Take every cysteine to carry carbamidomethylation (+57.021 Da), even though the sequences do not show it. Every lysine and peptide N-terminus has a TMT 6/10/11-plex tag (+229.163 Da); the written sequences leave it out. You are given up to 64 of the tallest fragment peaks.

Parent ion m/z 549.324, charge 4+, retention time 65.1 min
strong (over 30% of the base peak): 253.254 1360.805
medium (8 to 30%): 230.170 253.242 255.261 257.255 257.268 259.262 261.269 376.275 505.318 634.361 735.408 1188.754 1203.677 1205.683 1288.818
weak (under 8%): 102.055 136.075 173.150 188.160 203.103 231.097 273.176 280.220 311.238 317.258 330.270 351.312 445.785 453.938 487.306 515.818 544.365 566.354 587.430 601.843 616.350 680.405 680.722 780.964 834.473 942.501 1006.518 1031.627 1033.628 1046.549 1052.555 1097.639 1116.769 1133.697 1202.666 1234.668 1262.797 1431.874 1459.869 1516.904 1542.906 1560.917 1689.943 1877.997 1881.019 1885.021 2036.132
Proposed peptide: KKEDGDVTEEK
Est. probability: 99%
Modifications: only the fixed ones
Calculated mass: 2193.2664 Da
Bond coverage: 7 of 10
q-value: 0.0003
Precursor neutral mass: 2193.267 Da
Residues whose order the peaks leave open: K2-D4, G5-D6
Ions assigned:
376.275,y1
505.318,y2
634.361,y3
735.408,y4
834.473,y5
1006.518,y7
587.430,b1
1188.754,b4
1360.805,b6
1459.869,b7
1560.917,b8
780.964,b8 2+
487.306,y2-H2O
616.350,y3-H2O
1542.906,b8-H2O
1431.874,a7
1097.639,precursor 2+
102.055,immonium E
230.170,cleaved tag

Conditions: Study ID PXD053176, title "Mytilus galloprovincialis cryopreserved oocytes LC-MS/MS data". Material from Mytilus galloprovincialis was analysed. Experimental condition: material: oocytes; multiplexed conditions: seawater control, DMSO 1.5 M, ethylene glycol 1.5 M, each cryoprotectant with flash freezing or monitored slow freezing; fraction: 3. Proteins were cut into peptides with trypsin. Acquired on LTQ Orbitrap Elite.